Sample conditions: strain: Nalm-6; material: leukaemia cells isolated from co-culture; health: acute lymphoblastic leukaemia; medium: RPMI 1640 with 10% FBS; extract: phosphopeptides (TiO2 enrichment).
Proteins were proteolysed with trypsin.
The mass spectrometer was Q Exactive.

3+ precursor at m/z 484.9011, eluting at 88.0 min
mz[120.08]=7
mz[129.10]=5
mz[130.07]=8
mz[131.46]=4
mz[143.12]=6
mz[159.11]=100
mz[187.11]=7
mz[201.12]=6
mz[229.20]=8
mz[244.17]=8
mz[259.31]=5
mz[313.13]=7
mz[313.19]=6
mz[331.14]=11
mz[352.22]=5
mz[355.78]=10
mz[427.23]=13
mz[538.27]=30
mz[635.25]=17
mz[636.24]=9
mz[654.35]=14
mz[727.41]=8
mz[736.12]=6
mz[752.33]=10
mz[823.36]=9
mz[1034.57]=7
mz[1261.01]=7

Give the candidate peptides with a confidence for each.
SVWGSLAVQNS(ph)PK
ID confidence: 99%

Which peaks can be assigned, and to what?
129.10 [y1-H2O]; 187.11 [b2]; 244.17 [y2]; 313.13 [internal WGS-H2O]; 313.19 [y3-H3PO4]; 331.14 [internal WGS]; 427.23 [y4-H3PO4]; 635.25 [y5-H2O]; 636.24 [y5-NH3]; 654.35 [y6-H3PO4]; 752.33 [y6]; 823.36 [y7]

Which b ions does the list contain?
b2.

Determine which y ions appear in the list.
y2, y6 and y7.

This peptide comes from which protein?
Negative elongation factor E (NELFE, P18615), residues 343 to 355.

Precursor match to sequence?
Calculated m/z: 484.9009; error: +0.3 ppm.